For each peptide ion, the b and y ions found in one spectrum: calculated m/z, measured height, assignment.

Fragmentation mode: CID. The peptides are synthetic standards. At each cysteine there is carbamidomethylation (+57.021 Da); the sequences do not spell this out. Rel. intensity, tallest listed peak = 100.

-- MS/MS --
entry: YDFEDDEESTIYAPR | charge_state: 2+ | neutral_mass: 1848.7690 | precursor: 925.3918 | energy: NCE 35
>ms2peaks
272.17 | 19.0 "y2"
279.10 | 2.0 "b2"
343.21 | 53.0 "y3"
426.17 | 3.0 "b3"
506.27 | 100.0 "y4"
555.21 | 9.0 "b4"
619.36 | 43.0 "y5"
648.29 | 1.0 "y11^2"
670.24 | 8.0 "b5"
712.81 | 3.0 "y12^2"
720.40 | 23.0 "y6"
785.26 | 12.0 "b6"
786.35 | 32.0 "y13^2"
807.44 | 49.0 "y7"
843.86 | 1.0 "y14^2"
914.31 | 10.0 "b7"
936.48 | 28.0 "y8"
1043.35 | 25.0 "b8"
1065.52 | 18.0 "y9"
1130.38 | 11.0 "b9"
1180.55 | 15.0 "y10"
1231.43 | 14.0 "b10"
1295.57 | 28.0 "y11"
1344.51 | 30.0 "b11"
1424.62 | 10.0 "y12"
1507.57 | 35.0 "b12"
1571.69 | 2.0 "y13"
1578.61 | 34.0 "b13"
1675.66 | 1.0 "b14"
1686.71 | 1.0 "y14"

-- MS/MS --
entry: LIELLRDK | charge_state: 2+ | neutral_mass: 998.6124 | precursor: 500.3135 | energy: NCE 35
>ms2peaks
147.11 | 2.0 "y1"
227.18 | 22.0 "b2"
262.14 | 3.0 "y2"
356.22 | 12.0 "b3"
387.23 | 22.0 "y6^2"
418.24 | 10.0 "y3"
443.77 | 19.0 "y7^2"
469.30 | 7.0 "b4"
531.32 | 22.0 "y4"
582.39 | 1.0 "b5"
644.41 | 32.0 "y5"
738.49 | 7.0 "b6"
773.45 | 100.0 "y6"
853.51 | 14.0 "b7"
886.54 | 3.0 "y7"

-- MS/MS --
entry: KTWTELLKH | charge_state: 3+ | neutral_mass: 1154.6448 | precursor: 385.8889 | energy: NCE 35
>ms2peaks
156.08 | 11.0 "y1"
199.13 | 2.0 "y3^2"
255.67 | 13.0 "y4^2"
284.17 | 2.0 "y2"
320.19 | 2.0 "y5^2"
370.72 | 3.0 "y6^2"
380.21 | 100.0 "b6^2"
397.26 | 7.0 "y3"
463.76 | 13.0 "y7^2"
500.79 | 6.0 "b8^2"
510.34 | 11.0 "y4"
514.28 | 40.0 "y8^2"
517.28 | 2.0 "b4"
639.38 | 1.0 "y5"
646.32 | 4.0 "b5"
740.43 | 2.0 "y6"
872.49 | 2.0 "b7"